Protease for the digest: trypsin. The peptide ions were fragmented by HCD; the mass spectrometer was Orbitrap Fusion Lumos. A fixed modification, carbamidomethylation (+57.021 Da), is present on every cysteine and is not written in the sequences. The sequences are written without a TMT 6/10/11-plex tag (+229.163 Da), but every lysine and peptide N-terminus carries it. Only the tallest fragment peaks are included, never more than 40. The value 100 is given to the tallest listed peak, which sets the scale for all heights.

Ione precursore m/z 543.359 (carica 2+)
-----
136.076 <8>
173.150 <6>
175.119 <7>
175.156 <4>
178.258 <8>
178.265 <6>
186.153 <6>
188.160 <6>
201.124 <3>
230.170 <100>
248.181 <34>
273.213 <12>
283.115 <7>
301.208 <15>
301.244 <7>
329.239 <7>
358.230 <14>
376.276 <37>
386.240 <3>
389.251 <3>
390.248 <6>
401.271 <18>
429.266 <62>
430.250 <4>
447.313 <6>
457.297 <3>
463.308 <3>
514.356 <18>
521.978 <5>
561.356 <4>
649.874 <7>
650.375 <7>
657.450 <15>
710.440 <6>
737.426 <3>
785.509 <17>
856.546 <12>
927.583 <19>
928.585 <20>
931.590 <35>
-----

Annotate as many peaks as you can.
intact tag = 230.170; a1+ = 273.213; b1+ = 301.208; b2+ = 358.230; y1+ = 376.276; a3+ = 401.271; b3+ = 429.266; y2+ = 447.313; y4+ = 657.450; b6+ = 710.440; y6+ = 785.509

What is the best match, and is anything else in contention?
- AGALPAK (0.95)

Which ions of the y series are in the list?
y1, y2, y4 and y6.

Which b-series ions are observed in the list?
b1, b2, b3 and b6.

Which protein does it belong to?
15-oxoprostaglandin 13-reductase (Ptgr3, A0A8C2N5X5), residues 286 to 292; it is shared, with other genes numbering 1.

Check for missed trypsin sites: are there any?
No.